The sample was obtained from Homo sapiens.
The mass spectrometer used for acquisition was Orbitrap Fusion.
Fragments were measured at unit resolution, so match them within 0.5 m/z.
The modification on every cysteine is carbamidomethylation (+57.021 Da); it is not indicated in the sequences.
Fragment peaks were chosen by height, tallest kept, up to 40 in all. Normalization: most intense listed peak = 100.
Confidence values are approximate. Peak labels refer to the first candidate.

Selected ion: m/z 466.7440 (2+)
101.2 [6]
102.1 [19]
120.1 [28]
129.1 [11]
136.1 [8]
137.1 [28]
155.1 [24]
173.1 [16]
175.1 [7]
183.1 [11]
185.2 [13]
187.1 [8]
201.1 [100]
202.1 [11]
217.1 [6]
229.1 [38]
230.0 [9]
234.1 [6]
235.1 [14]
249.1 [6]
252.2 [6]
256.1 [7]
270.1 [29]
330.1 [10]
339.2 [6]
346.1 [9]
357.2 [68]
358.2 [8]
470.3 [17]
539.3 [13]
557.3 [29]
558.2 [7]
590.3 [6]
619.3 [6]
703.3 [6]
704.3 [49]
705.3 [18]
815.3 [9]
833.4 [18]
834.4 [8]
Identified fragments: y1 +K(+8) at 155.1, y2 +D at 270.1, y3 +S at 357.2, y4 +I at 470.3, y5 +S at 557.3, y6 +F at 704.3, y7 +E at 833.4, b2 +VE at 229.1, y1-H2O at 137.1, y2-H2O at 252.2, y3-H2O at 339.2, y5-H2O at 539.3, y7-H2O at 815.3, a2 at 201.1, imm F at 120.1, y6 M+1 at 705.3, y7 M+1 at 834.4
Sequence: VEFSISDK(+8)
Match confidence: 99%
Not ruled out: nothing close
Formula: C35[13C]6H65N7[15N]2O15
Error: -0.8 ppm
Backbone bonds with an ion: 7 of 7
From protein: Cold shock domain-containing protein E1 (CSDE1, O75534)
Protein positions: 489-496